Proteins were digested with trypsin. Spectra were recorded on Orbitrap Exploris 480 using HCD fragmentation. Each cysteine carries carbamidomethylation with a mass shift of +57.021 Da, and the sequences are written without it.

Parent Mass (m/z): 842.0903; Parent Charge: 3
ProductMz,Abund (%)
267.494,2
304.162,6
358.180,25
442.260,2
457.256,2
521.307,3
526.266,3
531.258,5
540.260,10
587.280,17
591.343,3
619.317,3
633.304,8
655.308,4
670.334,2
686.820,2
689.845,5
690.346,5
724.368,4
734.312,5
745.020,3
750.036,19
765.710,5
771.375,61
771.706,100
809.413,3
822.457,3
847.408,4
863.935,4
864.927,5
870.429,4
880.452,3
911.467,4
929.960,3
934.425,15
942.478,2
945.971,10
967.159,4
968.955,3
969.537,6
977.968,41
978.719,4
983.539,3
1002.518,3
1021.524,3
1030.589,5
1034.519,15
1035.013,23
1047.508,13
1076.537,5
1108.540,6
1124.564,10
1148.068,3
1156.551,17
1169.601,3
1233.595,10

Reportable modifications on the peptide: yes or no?
Yes, record oxidation on M4 and oxidation on M17.

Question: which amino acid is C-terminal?
R, arginine.

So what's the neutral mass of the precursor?
2523.249 Da [(m/z − 1.00728) × 3].

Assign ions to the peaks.
y20+++ isotope (771.706) | y20+++ (771.375) | y17++ (977.968) | internal LPM(+15.99) (358.180) | y18++ isotope (1035.013) | y5 (587.280) | y20++ (1156.551) | y8 (934.425) | y18++ (1034.519) | y9 (1047.508) | y17-CH4SO++ (945.971) | y10 (1233.595) | y20-CH4SO++ (1124.564) | y2 (304.162) | y15++ (864.927) | y6 (734.312) | y7 (847.408) | y8-CH4SO (870.429) | y17-H2O++ (968.955) | y18-CH4SO++ (1002.518) | y10-CH4SO (1169.601) | b4 (457.256)

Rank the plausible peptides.
VLPM(+15.99)LPEALSSHWLSLM(+15.99)PGEER
Probability: 0.99